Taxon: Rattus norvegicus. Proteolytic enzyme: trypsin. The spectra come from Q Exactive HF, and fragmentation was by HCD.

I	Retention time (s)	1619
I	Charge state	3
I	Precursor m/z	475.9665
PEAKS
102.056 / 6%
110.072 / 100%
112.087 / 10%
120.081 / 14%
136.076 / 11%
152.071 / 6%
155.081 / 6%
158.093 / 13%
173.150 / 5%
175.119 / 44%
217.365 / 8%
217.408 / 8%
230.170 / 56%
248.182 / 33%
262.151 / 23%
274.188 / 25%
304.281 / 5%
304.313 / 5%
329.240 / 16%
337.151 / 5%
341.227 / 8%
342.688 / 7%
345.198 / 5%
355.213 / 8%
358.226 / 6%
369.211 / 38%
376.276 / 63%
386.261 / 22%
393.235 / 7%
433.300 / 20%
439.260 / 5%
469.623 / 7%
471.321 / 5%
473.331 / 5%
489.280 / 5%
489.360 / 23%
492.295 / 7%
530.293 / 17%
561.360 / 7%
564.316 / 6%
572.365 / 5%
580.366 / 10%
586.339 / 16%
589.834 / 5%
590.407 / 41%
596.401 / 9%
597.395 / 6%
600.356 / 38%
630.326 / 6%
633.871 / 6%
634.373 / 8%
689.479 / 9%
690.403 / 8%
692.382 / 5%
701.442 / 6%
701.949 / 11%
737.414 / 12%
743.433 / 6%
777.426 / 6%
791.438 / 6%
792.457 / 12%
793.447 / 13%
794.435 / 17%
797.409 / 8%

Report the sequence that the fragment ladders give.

Converting the precursor at m/z 475.9665 (3+) to neutral mass gives 1424.878 Da.

Series: y; read from: C-terminus; start: water plus a proton (19.018):
y1 376.276: +357.258 = K(+229.16)
y2 489.360: +113.084 = L/I
y3 590.407: +101.047 = T
y4 689.479: +99.072 = V
Gap between the last y ion and the whole peptide (MH+): 736.41 = a stretch of undetermined residues

The b-ion series, read from the N-terminus, with a start of 1.007 (one proton):
b1 358.226: +357.219 = Q with the terminal +229.16
b3 600.356: +242.130 = a gap that may be E + L/I (this step gives no order)
b4 737.414: +137.058 = H

Combined: [TMT6plex]-Q[242.130 Da]HVTLK[TMT6plex]. These steps give only the mass of each gap. Mass does not tell L from I, so L stands for either.

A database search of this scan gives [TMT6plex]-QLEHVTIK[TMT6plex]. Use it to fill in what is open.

- LE: calculated 242.127, observed 242.130
The peptide's calculated mass is 1424.876 Da.

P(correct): 0.99
Annotated peaks:
- 110.072: imm H
- 376.276: y1+
- 230.170: cleaved tag
- 590.407: y3+
- 369.211: b4++
- 600.356: b3+
- 489.360: y2+
- 737.414: b4+
- 689.479: y4+
- 102.056: imm E
- 358.226: b1+
- 572.365: a3+